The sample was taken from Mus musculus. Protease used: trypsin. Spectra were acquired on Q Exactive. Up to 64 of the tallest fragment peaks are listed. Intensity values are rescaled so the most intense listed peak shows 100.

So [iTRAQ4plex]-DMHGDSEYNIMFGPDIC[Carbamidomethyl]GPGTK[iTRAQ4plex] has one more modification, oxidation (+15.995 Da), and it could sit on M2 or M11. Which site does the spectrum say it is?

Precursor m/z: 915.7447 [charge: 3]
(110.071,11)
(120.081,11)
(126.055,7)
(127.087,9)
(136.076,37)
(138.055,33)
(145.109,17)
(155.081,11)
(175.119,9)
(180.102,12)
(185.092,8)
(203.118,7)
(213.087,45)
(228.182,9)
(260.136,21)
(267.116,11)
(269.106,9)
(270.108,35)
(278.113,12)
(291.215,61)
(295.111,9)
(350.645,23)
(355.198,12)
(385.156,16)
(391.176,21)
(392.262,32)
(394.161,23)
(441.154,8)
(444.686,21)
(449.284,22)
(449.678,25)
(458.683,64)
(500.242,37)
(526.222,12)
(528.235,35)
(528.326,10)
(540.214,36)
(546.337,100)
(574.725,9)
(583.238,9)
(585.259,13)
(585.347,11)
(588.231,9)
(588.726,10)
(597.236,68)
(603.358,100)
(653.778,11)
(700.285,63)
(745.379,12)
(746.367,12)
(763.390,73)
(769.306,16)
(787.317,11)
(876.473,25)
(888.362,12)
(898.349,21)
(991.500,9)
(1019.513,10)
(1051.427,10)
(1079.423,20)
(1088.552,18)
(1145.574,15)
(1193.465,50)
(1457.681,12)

The modification must be on M11, not on M2, to fit b7^2 at 458.683, b9^2 at 597.236 and b5 at 700.285. Site: M11. Peptide: [iTRAQ4plex]-DMHGDSEYNIM[Oxidation]FGPDIC[Carbamidomethyl]GPGTK[iTRAQ4plex].

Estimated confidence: 99%
Identified fragments:
546.337	y4
603.358	y5
763.390	y6
597.236	b9^2
458.683	b7^2
700.285	b5
291.215	y1
1193.465	b9
213.087	int PD
500.242	a3
136.076	imm. Y
540.214	b8^2
528.235	b3
270.108	int GPD
392.262	y2
876.473	y7
449.678	b7-H2O^2
350.645	b5^2
394.161	b6^2
449.284	y3
898.349	b7-H2O
391.176	b2
260.136	b1
1079.423	b8
1088.552	y9
145.109	whole tag
385.156	b6-H2O^2
769.306	b6-H2O
1145.574	y10
585.259	b4
746.367	y6-NH3
745.379	y6-H2O
278.113	int YN
787.317	b6
585.347	y5-H2O
653.778	b10^2
120.081	imm. F
267.116	int M[Oxidation]F-CO
110.071	imm. H
155.081	int GP
588.726	b9-NH3^2
528.326	y4-H2O
1051.427	a8
295.111	int M[Oxidation]F
588.231	b9-H2O^2
269.106	int MH
127.087	int GP-CO
991.500	y8
185.092	int PD-CO
441.154	int MHGD